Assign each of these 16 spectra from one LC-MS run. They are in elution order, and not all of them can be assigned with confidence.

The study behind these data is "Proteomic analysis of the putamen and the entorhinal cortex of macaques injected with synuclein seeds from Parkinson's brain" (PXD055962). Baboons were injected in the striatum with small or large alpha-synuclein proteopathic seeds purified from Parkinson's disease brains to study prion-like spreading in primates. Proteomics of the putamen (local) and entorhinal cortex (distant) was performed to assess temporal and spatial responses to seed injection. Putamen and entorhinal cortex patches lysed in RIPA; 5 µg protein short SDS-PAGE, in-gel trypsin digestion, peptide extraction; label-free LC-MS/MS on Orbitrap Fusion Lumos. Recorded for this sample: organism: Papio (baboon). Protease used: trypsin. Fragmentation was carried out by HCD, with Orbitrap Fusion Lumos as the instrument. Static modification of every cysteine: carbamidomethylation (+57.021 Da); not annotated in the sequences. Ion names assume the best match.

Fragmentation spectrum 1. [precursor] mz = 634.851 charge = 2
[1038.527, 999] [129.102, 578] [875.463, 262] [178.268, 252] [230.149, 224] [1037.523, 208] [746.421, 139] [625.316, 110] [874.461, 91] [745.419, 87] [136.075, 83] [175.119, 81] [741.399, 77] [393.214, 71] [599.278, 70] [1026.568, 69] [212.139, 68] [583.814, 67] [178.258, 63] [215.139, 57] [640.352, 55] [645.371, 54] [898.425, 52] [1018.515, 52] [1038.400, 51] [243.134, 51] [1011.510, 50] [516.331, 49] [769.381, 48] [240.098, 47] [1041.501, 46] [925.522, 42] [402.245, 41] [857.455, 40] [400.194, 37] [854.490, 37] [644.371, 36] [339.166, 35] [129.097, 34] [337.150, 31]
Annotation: 175.12 = y1 +R, 640.35 = y5, 741.40 = y6 +T, 854.49 = y7 +L, 925.52 = y8 +A, 1026.57 = y9 +T, 243.13 = b2 +IE, 215.14 = a2
Proposed peptide: IETALTSLHQR 90%
Further peaks fit a co-eluting peptide: TKYETELNLR (2+), giving 230.15 = b2, 393.21 = b3, 402.25 = y3, 644.37 = y5, 745.42 = y6, 874.46 = y7, 1037.52 = y8

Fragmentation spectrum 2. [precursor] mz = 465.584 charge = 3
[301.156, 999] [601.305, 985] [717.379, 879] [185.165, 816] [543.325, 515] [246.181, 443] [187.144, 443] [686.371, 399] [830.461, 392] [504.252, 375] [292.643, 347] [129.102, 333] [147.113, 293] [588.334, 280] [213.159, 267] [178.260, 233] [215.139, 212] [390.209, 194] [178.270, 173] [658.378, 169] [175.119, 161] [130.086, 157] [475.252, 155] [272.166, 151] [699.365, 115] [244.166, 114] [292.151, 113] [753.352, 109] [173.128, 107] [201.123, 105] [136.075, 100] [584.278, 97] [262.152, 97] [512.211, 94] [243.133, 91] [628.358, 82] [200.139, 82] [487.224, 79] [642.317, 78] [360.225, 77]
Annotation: 175.12 = y1 +R, 543.33 = y5, 272.17 = y5(2+), 512.21 = b5, 753.35 = b7 +LQ
Proposed peptide: ASHSELQVPTLGR 90%

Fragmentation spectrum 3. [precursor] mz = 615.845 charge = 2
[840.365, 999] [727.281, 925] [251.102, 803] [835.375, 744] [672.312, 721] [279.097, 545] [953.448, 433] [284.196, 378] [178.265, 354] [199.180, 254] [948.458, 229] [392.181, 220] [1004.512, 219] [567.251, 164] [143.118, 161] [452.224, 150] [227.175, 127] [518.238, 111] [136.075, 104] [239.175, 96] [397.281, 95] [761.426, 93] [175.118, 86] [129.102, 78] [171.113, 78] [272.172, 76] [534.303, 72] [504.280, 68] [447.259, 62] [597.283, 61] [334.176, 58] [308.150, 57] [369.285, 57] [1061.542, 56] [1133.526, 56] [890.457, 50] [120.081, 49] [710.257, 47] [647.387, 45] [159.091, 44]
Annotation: 175.12 = y1 +R, 272.17 = y2 +P, 534.30 = y4 +YV, 647.39 = y5 +L, 761.43 = y6 +N, 1004.51 = y8 +NE, 227.18 = b2 +LL, 199.18 = a2, 136.08 = immonium Y
Proposed peptide: LLNENLYVPR 90%
Further peaks fit a co-eluting peptide: GILLYGPPGCGK (2+), giving 171.11 = b2, 284.20 = b3, 397.28 = b4, 518.24 = y5, 672.31 = y7, 835.38 = y8, 948.46 = y9, 1061.54 = y10

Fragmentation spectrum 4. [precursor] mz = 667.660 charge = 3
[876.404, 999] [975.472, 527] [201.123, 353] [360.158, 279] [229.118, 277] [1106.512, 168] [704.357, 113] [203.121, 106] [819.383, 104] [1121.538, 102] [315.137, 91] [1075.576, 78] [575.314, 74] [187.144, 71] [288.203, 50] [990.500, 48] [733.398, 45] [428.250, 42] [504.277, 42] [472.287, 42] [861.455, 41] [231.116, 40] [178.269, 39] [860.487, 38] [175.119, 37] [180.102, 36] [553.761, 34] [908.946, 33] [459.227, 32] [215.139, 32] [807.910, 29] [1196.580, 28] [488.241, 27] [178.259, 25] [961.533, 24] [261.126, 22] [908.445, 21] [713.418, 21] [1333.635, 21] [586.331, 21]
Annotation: 175.12 = y1 +R, 288.20 = y2 +L, 1196.58 = y10, 1333.64 = y11 +H, 807.91 = y14(2+) +PLA, 908.45 = y16(2+) +SN, 908.95 = y16(2+)+i
Proposed peptide: NASNPLAHYDTTADEILR 90%
Further peaks fit a co-eluting peptide: DLMVGDEASELR (2+), giving 229.12 = b2, 360.16 = b3, 459.23 = b4, 504.28 = y4, 575.31 = y5, 704.36 = y6, 819.38 = y7, 876.40 = y8, 975.47 = y9, 1106.51 = y10

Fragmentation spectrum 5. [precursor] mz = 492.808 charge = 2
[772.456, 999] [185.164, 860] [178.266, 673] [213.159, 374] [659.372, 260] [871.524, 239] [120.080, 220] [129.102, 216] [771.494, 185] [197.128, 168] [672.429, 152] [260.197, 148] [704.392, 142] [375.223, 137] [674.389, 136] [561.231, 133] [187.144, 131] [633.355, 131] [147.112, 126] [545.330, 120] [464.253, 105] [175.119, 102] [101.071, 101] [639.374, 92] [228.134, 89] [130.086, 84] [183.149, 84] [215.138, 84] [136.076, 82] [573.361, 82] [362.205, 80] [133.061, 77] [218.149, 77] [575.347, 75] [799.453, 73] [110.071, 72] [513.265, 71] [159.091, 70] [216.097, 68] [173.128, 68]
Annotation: 147.11 = y1 +K, 260.20 = y2 +L, 375.22 = y3 +D, 545.33 = y5 +GI, 659.37 = y6 +N, 772.46 = y7 +L, 871.52 = y8 +V, 213.16 = b2 +IV, 129.10 = y1-H2O, 130.09 = y1-NH3, 185.16 = a2, 228.13 = int(LN)
Proposed peptide: IVLNGIDLK 99%

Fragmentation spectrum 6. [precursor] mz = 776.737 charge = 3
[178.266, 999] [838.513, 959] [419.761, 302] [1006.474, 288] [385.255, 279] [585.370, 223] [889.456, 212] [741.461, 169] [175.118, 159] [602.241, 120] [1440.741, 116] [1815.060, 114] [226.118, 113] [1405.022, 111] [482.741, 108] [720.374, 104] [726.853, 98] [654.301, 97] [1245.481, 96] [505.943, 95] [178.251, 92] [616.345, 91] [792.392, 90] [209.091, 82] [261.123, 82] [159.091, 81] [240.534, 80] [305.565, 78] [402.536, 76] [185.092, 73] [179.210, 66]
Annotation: 175.12 = y1 +R, 385.26 = y3 +PL, 585.37 = y5 +TV, 741.46 = y7 +GV, 838.51 = y8 +P, 419.76 = y8(2+), 720.37 = y15(2+), 616.35 = b5, 889.46 = b7 +SW, 226.12 = b2-NH3, 185.09 = int(PS), 261.12 = int(PY), 159.09 = immonium W
Proposed peptide: NKPYISWPSSGGSEPGVTVPLR 90%

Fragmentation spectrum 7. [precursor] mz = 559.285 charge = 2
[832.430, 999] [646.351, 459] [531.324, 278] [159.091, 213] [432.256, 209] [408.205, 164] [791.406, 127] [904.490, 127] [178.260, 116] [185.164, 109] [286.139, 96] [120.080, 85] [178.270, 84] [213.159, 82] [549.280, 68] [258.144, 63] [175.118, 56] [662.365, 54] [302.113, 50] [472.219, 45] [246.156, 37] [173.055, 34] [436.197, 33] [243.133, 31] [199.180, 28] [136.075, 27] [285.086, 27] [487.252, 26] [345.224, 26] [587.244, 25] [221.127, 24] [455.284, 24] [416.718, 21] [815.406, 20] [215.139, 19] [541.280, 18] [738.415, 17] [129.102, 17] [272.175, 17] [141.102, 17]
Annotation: 175.12 = y1 +R, 246.16 = y2 +A, 345.22 = y3 +V, 432.26 = y4 +S, 531.32 = y5 +V, 646.35 = y6 +D, 832.43 = y7 +W, 416.72 = y7(2+), 173.06 = b2 +DG, 286.14 = b3 +I, 472.22 = b4 +W, 587.24 = b5 +D, 815.41 = y7-NH3, 408.21 = y7-NH3(2+), 258.14 = a3, 302.11 = int(WD), 159.09 = immonium W
Proposed peptide: DGIWDVSVAR 99%
Further peaks fit a co-eluting peptide: VLIEILCTR (2+), giving 213.16 = b2, 436.20 = y3, 455.28 = b4, 549.28 = y4, 662.37 = y5, 791.41 = y6, 904.49 = y7

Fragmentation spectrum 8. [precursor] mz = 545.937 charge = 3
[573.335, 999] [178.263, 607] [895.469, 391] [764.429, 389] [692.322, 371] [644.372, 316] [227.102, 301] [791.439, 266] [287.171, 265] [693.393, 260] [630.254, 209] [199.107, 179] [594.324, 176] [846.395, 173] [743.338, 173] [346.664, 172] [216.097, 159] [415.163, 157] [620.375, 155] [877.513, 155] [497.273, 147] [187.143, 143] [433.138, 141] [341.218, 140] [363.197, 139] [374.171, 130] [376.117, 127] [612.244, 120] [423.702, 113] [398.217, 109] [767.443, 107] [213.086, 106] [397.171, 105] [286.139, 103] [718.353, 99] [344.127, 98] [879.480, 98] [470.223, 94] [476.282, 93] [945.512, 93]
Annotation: 573.34 = y5, 287.17 = y5(2+), 644.37 = y6 +A
Proposed peptide: MLMPMASVMAVTEPK 60%; else anything else 40%

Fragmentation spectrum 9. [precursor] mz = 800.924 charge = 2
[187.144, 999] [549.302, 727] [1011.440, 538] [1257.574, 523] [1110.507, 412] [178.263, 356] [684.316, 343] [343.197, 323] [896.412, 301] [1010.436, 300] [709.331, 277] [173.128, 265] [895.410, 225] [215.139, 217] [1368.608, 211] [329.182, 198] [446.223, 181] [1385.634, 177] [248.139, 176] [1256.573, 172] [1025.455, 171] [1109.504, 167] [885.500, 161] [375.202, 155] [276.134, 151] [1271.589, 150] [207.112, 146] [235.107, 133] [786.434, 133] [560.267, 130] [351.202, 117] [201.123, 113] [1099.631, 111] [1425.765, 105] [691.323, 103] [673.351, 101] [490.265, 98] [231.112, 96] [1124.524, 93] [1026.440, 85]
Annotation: 446.22 = y4, 560.27 = y5 +N, 673.35 = y6 +L, 786.43 = y7 +L, 885.50 = y8 +V, 1099.63 = y10 +TL
Proposed peptide: GDSLETLVLLNPSDK 90%
Further peaks fit a co-eluting peptide: TIQFVDWCPTGFK (2+), giving 215.14 = b2, 343.20 = b3, 351.20 = y3, 490.27 = b4, 549.30 = y5, 709.33 = y6, 895.41 = y7, 1010.44 = y8, 1109.50 = y9, 1256.57 = y10

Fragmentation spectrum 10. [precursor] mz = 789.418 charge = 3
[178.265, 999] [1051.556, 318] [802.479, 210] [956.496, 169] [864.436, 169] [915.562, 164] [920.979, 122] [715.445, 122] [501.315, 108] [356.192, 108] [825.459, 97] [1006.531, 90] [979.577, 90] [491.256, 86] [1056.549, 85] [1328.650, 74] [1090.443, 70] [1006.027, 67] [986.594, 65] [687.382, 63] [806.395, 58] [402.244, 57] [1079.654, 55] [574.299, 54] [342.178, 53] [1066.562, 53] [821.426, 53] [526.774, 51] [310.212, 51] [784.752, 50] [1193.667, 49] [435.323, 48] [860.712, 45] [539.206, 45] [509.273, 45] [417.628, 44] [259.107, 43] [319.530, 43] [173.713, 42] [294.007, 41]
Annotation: 491.26 = y5, 806.40 = y8 +SLD, 1056.55 = y10 +LH, 1328.65 = y13 +SNA, 864.44 = y17(2+), 920.98 = y18(2+) +I, 956.50 = y19(2+) +A, 1006.03 = y20(2+) +V, 356.19 = b3 +LNQ, 509.27 = b5-NH3, 342.18 = int(NQV), 1006.53 = y20(2+)+i
Proposed peptide: LNQVAISQALSNALHSLDGATSR 90%
Further peaks fit a co-eluting peptide: KPLVIIAEDVDGEALSTLVLNR (3+), giving 402.24 = y3, 501.32 = y4, 715.45 = y6, 802.48 = y7, 915.56 = y8, 979.58 = b9, 986.59 = y9

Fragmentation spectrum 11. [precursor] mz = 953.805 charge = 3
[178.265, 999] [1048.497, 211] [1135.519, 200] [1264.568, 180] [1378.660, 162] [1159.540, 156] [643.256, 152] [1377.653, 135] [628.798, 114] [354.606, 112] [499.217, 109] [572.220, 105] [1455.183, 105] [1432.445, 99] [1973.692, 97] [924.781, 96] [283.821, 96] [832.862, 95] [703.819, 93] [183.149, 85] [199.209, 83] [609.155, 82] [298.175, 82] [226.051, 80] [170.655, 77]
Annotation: 1048.50 = y8, 1135.52 = y9 +S, 1264.57 = y10 +E, 1377.65 = y11 +L, 1159.54 = b11, 628.80 = b12(2+) +P, 1378.66 = y11+i
Proposed peptide: DSENKGPAFVNPLILESPEEEELFR 90%

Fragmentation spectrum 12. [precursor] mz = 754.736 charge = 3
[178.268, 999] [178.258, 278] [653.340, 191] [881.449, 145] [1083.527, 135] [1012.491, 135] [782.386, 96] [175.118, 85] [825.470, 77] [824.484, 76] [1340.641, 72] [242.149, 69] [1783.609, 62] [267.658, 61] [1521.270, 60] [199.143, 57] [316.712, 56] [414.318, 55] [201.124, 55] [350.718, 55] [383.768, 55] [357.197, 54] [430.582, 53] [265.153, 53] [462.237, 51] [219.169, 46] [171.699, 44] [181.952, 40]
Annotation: 175.12 = y1 +R, 653.34 = y5, 782.39 = y6 +E, 881.45 = y7 +V, 1012.49 = y8 +M, 1083.53 = y9 +A, 242.15 = b2 +LQ, 824.48 = b7
Proposed peptide: LQEIQLVGGQLAMVEPYAFR 90%

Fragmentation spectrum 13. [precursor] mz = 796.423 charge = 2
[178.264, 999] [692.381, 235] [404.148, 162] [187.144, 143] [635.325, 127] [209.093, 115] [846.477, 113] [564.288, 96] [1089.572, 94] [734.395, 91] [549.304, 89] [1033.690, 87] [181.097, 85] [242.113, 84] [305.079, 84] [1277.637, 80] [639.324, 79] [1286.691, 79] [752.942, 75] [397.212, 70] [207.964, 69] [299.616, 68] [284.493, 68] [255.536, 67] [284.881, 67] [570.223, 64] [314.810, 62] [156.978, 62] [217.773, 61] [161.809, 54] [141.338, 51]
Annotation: 846.48 = y7, 1286.69 = y11, 692.38 = y12(2+) +P, 209.09 = b2 +(pyro)-QP, 181.10 = a2
Proposed peptide: (pyro)-QPPPETIMEVNLLK 60%; else anything else 40%

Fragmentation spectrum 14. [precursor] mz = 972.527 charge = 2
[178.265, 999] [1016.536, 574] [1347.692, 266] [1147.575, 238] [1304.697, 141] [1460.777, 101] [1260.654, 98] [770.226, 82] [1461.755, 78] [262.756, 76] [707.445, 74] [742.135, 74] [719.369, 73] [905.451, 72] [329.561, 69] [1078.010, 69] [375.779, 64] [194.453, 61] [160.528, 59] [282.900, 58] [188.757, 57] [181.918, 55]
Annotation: 719.37 = y7, 1016.54 = y10 +PSL, 1147.58 = y11 +M, 1260.65 = y12 +L, 1347.69 = y13 +S, 1460.78 = y14 +L
Proposed peptide: LAADLLSLMPSLTSGEVAR 90%

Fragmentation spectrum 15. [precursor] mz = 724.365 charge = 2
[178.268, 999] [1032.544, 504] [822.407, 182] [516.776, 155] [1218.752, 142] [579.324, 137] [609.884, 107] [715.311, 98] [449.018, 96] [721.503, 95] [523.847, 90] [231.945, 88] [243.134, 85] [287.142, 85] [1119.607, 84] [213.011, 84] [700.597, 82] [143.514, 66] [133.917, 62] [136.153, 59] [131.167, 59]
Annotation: 579.32 = y5, 822.41 = y7 +NE, 1032.54 = y9 +PL, 516.78 = y9(2+), 287.14 = b2 +(ac)-ML
Proposed peptide: (ac)-MLEPLNEGFLSR 90%

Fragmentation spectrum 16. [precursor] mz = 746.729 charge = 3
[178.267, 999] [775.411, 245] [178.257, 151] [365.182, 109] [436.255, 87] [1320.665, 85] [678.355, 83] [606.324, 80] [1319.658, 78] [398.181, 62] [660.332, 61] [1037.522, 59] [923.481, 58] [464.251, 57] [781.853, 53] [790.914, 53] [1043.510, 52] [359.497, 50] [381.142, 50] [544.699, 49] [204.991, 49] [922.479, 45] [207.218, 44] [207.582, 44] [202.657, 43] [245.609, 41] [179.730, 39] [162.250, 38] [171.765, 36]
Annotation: 678.36 = y6, 775.41 = y7 +P, 922.48 = y8 +F, 1319.66 = y11 +PWN, 660.33 = y11(2+), 365.18 = b4, 464.25 = b5 +V, 606.32 = b7 +AA, 436.26 = a5, 398.18 = int(PWN), 1320.67 = y11+i
Proposed peptide: (pyro)-QPVGVAAVITPWNFPSAMITR 90%